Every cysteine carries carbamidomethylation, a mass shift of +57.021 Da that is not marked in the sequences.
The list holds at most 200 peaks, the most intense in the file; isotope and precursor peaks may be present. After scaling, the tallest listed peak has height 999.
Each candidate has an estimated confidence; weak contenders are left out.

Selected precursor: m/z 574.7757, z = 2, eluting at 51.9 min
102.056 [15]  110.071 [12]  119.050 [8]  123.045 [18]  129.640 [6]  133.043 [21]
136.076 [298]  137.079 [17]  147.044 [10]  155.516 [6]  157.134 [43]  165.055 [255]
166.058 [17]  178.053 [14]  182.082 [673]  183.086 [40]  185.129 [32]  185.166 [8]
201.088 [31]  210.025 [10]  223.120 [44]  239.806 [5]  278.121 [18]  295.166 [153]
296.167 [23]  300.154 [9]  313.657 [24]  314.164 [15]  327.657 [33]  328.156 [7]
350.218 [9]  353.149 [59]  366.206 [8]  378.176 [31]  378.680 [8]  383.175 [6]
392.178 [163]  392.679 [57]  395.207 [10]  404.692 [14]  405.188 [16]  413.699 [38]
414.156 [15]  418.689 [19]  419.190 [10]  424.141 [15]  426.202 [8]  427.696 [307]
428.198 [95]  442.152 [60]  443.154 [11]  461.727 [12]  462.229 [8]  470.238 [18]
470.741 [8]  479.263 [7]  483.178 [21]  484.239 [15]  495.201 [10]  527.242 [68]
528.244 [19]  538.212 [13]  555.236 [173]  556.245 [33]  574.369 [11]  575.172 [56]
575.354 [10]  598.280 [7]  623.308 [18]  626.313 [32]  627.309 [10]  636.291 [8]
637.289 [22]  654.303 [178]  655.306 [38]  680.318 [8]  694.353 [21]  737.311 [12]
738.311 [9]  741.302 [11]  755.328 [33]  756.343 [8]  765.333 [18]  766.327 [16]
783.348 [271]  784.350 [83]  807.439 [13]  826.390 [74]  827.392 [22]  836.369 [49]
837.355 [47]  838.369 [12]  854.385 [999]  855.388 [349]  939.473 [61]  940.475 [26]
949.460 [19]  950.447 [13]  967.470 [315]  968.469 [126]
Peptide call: CGSHLVEALY (prob. 0.99)
Modified residues: only the fixed ones
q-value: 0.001
What each peak is: y1 182.082, y2 295.166, y3 366.206, b4 442.152, b5 555.236, b5^2+ 278.121, b6 654.303, b6^2+ 327.657, b7 783.348, b7^2+ 392.178, b8 854.385, b8^2+ 427.696, b9 967.470, b9^2+ 484.239, b4-H2O 424.141, b6-H2O 636.291, b7-H2O 765.333, b7-H2O^2+ 383.175, b8-H2O 836.369, b8-H2O^2+ 418.689, b9-H2O 949.460, a1 133.043, a4 414.156, a5 527.242, a6 626.313, a8 826.390, a9 939.473, int. AL-CO 157.134, int. AL 185.129, int. EA 201.088, int. VEA 300.154, int. HLV 350.218, int. GSHL 395.207, int. HLVE 479.263, Imm-E 102.056, Imm-H 110.071, Imm-Y 136.076, Imm-Y 13C 137.079, y1 13C 183.086, y2 13C 296.167, b6^2+ 13C 328.156, b7^2+ 13C 392.679, b8-H2O^2+ 13C 419.190, b8^2+ 13C 428.198, b4 13C 443.154, a5 13C 528.244, b6 13C 655.306, b7 13C 784.350, a8 13C 827.392, b8 13C 855.388, a9 13C 940.475, b9 13C 968.469

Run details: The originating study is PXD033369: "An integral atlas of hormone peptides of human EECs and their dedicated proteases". Biological source: Homo sapiens. Data were acquired on peptides that had not been treated with a protease. The instrument was Orbitrap Exploris 480.